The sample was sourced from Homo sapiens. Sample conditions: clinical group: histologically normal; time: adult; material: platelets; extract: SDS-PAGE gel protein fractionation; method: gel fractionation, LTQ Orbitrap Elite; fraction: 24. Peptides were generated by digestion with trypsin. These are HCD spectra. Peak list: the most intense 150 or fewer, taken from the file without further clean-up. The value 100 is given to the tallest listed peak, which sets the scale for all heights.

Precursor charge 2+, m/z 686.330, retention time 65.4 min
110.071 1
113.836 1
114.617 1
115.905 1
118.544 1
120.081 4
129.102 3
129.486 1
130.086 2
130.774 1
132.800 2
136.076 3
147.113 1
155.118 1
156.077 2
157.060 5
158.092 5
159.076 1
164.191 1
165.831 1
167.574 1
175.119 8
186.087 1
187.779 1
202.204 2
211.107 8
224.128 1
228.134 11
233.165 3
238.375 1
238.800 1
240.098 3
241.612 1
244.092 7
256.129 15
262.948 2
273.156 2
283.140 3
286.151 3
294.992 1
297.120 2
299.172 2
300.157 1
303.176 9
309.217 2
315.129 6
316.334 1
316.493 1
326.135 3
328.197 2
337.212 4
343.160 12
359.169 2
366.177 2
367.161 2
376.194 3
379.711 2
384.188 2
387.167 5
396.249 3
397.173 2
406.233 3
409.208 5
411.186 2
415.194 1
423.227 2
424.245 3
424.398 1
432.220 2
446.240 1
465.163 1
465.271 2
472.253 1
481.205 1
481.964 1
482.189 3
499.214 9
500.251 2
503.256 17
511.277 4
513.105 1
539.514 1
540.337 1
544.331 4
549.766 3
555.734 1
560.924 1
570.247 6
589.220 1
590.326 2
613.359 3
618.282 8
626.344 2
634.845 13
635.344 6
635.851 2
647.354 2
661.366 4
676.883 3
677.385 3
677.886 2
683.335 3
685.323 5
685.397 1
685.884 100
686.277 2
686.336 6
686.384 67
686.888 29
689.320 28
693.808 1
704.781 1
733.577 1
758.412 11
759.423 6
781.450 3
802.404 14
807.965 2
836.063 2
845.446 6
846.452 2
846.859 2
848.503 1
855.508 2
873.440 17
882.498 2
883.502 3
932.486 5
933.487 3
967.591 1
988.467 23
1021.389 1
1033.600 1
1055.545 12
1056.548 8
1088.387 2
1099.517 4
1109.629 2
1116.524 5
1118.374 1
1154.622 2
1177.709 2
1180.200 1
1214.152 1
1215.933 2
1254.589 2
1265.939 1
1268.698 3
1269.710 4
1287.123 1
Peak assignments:
mz,ion
175.119,y1
303.176,y2
432.220,y3
503.256,y4
618.282,y5
689.320,y6
802.404,y7
873.440,y8
988.467,y9
1116.524,y10
157.060,b1
256.129,b2
384.188,b3
499.214,b4
570.247,b5
683.335,b6
158.092,y1-NH3
286.151,y2-NH3
415.194,y3-NH3
549.766,y10-H2O 2+
366.177,b3-H2O
367.161,b3-NH3
481.205,b4-H2O
482.189,b4-NH3
228.134,a2
244.092,internal QD
300.157,internal DAI
315.129,internal QDA
343.160,internal VQD
Plausible peptides:
  (+42.01)-NVQDAIADAEQR | almost certain, 99%
PTMs: acetylation on the N-terminus
Molecular formula: C55H90N18O23
Monoisotopic mass: 1370.6426 Da
Share of listed intensity explained: 32%
Backbone bonds with an ion: 11 of 11
Source protein: Keratin, type II cytoskeletal 2 epidermal (KRT2, P35908)
Precursor neutral mass: 1370.645 Da